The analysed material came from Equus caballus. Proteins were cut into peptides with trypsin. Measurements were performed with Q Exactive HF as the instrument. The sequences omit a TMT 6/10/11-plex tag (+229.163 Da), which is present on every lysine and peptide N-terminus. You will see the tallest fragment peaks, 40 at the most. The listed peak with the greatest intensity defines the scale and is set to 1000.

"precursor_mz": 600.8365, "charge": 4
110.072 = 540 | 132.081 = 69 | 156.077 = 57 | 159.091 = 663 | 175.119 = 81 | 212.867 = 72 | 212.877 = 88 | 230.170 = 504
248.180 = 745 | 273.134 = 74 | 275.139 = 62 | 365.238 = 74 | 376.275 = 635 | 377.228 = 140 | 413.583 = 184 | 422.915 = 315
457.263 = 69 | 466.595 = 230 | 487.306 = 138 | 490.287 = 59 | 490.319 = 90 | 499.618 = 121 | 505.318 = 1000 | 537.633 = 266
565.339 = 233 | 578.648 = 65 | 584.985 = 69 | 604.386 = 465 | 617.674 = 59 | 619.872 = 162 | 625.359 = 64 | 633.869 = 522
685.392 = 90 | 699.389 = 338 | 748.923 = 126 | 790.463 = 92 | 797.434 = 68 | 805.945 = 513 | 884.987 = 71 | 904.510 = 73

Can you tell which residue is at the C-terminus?
Lysine, K.

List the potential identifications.
RKEQEHMVNWVEK
Assignment confidence: 0.99
Close rivals: none found

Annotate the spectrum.
  110.072 imm(H)
  159.091 imm(W)
  230.170 whole tag
  376.275 y1
  377.228 b5+++
  422.915 b6+++
  466.595 b7+++
  487.306 y2-H2O
  499.618 b8+++
  505.318 y2
  537.633 b9+++
  565.339 b5++
  604.386 y3
  625.359 b6-NH3++
  633.869 b6++
  699.389 b7++
  748.923 b8++
  790.463 y4
  797.434 b9-NH3++
  805.945 b9++
  904.510 y5

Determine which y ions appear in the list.
y1, y2, y3, y4 and y5.

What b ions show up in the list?
b5, b6, b7, b8 and b9.